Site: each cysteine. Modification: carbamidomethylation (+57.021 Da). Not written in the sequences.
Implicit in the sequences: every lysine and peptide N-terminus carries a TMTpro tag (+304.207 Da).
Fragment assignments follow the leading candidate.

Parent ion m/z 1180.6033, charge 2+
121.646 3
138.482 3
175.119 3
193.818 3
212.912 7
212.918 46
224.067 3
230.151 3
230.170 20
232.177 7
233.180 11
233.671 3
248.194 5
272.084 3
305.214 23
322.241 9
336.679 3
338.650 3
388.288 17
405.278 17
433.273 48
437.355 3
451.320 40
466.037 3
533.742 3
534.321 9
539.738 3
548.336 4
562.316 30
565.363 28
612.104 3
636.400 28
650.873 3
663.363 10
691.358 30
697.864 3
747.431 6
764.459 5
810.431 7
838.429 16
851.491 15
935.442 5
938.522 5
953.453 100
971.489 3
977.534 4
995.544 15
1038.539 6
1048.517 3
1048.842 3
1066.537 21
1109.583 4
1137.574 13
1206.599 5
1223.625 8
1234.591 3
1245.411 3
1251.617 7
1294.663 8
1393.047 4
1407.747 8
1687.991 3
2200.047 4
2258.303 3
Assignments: tag ion (305.214); a1 (405.278); b1 (433.273); y1 (451.320); a2 (534.321); y2-NH3 (548.336); b2 (562.316); y2 (565.363); y3 (636.400); a3 (663.363); b3 (691.358); y4-NH3 (747.431); y4 (764.459); a4 (810.431); b4 (838.429); y5 (851.491); b5-H2O (935.442); y6 (938.522); b5 (953.453); y7-H2O (977.534); y7 (995.544); a6 (1038.539); b6-H2O (1048.517); b6 (1066.537); y8 (1109.583); b7 (1137.574); y9-NH3 (1206.599); y9 (1223.625); b8-NH3 (1234.591); b8 (1251.617); y10 (1294.663); y11 (1407.747)
Proposed sequence: QEEFDIANNGSSQANK - 0.99
Modified residues: only the fixed ones
Molecular formula: C87[13C]14H160N24[15N]4O36
Theoretical neutral mass: 2359.1901 Da
Backbone bonds with an ion: 15 of 15
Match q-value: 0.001
Source protein: Tripeptidyl-peptidase 2 (Tpp2, Q64560)
Protein positions: 153-168
Protein's organism: Rattus norvegicus
Order taken from the database: none

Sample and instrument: The sample analysed here came from Rattus norvegicus. The protease used was trypsin. Spectra were recorded on Orbitrap Fusion using HCD fragmentation.